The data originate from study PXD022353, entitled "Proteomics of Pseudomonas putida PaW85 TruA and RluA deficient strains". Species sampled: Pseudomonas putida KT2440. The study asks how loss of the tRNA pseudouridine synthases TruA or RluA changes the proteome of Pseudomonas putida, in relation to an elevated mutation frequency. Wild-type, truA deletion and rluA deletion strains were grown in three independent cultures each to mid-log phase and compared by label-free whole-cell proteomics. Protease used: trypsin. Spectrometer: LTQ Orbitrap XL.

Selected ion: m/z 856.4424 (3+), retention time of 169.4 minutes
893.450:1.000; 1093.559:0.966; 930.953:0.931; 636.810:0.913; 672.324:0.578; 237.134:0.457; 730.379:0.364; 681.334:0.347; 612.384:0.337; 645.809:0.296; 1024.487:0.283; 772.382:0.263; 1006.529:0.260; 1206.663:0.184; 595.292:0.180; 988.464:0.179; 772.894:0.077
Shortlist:
1. VHWLTHETNATAISLYQQVAER, 90%
Elemental formula: C114H175N33O35 | Calculated mass: 2566.2928 Da | Precursor mass error: +4.9 ppm | Explained intensity: 76% | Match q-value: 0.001 | Protein's organism: Pseudomonas putida | Neutral mass: 2566.305 Da
Ions assigned:
m/z 237.134: b2
m/z 595.292: b10++
m/z 636.810: b11-H2O++
m/z 645.809: b11++
m/z 672.324: b12-H2O++
m/z 681.334: b12++
m/z 730.379: y6
m/z 772.382: b14-H2O++
m/z 893.450: y7
m/z 1006.529: y8
m/z 1093.559: y9
m/z 1206.663: y10